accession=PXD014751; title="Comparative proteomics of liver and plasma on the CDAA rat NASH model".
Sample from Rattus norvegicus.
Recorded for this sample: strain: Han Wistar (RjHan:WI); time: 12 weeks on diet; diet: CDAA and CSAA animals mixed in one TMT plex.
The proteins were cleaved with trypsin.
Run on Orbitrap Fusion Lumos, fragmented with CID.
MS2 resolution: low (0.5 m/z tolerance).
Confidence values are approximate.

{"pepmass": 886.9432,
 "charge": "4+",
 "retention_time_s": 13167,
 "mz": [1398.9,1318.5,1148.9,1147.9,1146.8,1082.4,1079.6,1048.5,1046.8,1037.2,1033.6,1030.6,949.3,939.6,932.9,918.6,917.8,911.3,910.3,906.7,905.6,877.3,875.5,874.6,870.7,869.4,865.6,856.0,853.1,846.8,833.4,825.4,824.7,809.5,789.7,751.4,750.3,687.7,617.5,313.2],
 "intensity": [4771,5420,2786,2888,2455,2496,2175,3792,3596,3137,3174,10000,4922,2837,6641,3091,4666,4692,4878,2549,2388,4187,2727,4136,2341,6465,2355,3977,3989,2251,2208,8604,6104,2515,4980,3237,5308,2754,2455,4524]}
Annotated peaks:
y6	750.3
y7 +C(+57.02)	910.3
y12^2	856.0
y14^2 +VS	949.3
b7	833.4
b9 +AE	1033.6
b10 +I	1146.8
b11^2 +S	617.5
b14^2 +C(+57.02)AL	789.7
b15^2 +A	824.7
b16^2 +V	874.6
b17^2 +S	917.8
b19^2 +QE	1046.8
b20^2 +A	1082.4
b22^2 +DK(+229.16)	1318.5
b16-18^2	865.6
y18-18^2 or y18-17^2	1147.9
y6 M+1	751.4
Peptide matches: {"(+229.16)-VVYGGGAAEISC(+57.02)ALAVSQEADK(+229.16)C(+57.02)PTLEQY": 0.90}
Modifications: a TMT 6/10/11-plex tag on the N-terminus, carbamidomethylation on C12, a TMT 6/10/11-plex tag on K22 and carbamidomethylation on C23 | Monoisotopic mass: 3543.7631 Da | Mass error: -5.5 ppm | Intensity explained: 44% | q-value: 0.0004 | Protein match: T-complex protein 1 subunit epsilon (Cct5, Q68FQ0) | Protein positions: 418-446 | Taxon: Rattus norvegicus | Specificity: one end was not made by the enzyme